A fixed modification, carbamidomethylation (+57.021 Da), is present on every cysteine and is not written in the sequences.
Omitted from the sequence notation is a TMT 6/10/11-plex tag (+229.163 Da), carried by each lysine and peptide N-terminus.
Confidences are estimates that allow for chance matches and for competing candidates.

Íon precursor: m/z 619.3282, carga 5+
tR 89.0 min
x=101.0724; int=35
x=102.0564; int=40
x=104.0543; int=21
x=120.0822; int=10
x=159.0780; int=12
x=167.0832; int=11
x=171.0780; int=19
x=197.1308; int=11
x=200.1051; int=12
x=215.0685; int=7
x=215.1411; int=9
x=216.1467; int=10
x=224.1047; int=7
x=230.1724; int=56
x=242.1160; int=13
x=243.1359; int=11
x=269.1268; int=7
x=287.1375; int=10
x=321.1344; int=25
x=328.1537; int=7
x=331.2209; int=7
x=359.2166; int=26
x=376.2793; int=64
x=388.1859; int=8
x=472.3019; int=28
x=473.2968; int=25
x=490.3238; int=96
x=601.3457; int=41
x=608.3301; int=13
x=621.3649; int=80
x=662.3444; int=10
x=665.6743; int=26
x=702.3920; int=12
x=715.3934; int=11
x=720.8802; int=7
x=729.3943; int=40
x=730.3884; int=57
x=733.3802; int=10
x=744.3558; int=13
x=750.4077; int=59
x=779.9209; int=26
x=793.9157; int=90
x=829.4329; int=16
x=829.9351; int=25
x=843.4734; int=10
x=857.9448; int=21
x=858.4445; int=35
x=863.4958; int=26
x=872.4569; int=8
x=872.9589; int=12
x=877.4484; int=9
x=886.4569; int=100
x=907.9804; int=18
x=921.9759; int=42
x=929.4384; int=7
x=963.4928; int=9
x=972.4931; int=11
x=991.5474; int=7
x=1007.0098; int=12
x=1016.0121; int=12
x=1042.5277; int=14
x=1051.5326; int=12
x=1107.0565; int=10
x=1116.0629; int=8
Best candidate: ELEEISERLEEAGGATSAQIEMNK, probability 0.99
Molecular formula: C124[13C]8H220N32[15N]2O48S
Explained intensity: 83%
Backbone bonds with an ion: 20 of 23
Neutral mass: 3091.605 Da
Residues the ladder does not order: S6-R8, L9-E10
Ion assignments:
x=101.0724; int=35; id=imm(Q)
x=102.0564; int=40; id=imm(E)
x=104.0543; int=21; id=imm(M)
x=120.0822; int=10; id=unknown
x=159.0780; int=12; id=internal SA
x=167.0832; int=11; id=unknown
x=171.0780; int=19; id=unknown
x=197.1308; int=11; id=unknown
x=200.1051; int=12; id=internal AQ
x=215.0685; int=7; id=unknown
x=215.1411; int=9; id=internal LE-CO
x=216.1467; int=10; id=unknown
x=224.1047; int=7; id=unknown
x=230.1724; int=56; id=whole tag
x=242.1160; int=13; id=unknown
x=243.1359; int=11; id=internal LE
x=269.1268; int=7; id=internal SAQ-H2O
x=287.1375; int=10; id=internal SAQ
x=321.1344; int=25; id=unknown
x=328.1537; int=7; id=unknown
x=331.2209; int=7; id=a1+
x=359.2166; int=26; id=b1+
x=376.2793; int=64; id=y1+
x=388.1859; int=8; id=internal TSAQ
x=472.3019; int=28; id=b2+
x=473.2968; int=25; id=y2-NH3+
x=490.3238; int=96; id=y2+
x=601.3457; int=41; id=b3+
x=608.3301; int=13; id=b8++
x=621.3649; int=80; id=y3+
x=662.3444; int=10; id=unknown
x=665.6743; int=26; id=unknown
x=702.3920; int=12; id=a4+
x=715.3934; int=11; id=unknown
x=720.8802; int=7; id=b10-NH3++
x=729.3943; int=40; id=b10++
x=730.3884; int=57; id=b4+
x=733.3802; int=10; id=y4-NH3+
x=744.3558; int=13; id=unknown
x=750.4077; int=59; id=y4+
x=779.9209; int=26; id=unknown
x=793.9157; int=90; id=b11++
x=829.4329; int=16; id=b12++
x=829.9351; int=25; id=b12++ isotope
x=843.4734; int=10; id=b5+
x=857.9448; int=21; id=b13++
x=858.4445; int=35; id=b13++ isotope
x=863.4958; int=26; id=y5+
x=872.4569; int=8; id=unknown
x=872.9589; int=12; id=unknown
x=877.4484; int=9; id=b14-H2O++
x=886.4569; int=100; id=b14++
x=907.9804; int=18; id=unknown
x=921.9759; int=42; id=b15++
x=929.4384; int=7; id=unknown
x=963.4928; int=9; id=b16-H2O++
x=972.4931; int=11; id=b16++
x=991.5474; int=7; id=y6+
x=1007.0098; int=12; id=b17-H2O++
x=1016.0121; int=12; id=b17++
x=1042.5277; int=14; id=b18-H2O++
x=1051.5326; int=12; id=b18++
x=1107.0565; int=10; id=b19-NH3++
x=1116.0629; int=8; id=unknown

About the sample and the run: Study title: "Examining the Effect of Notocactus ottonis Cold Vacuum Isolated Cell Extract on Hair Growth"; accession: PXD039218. Sample conditions: organism: Mus musculus; material: skin; treatment: vehicle (propylene glycol, ethanol, water); time: 1 week; fraction: 4. The proteins were cleaved with trypsin. The instrument in this experiment was Q Exactive; ions were fragmented by HCD.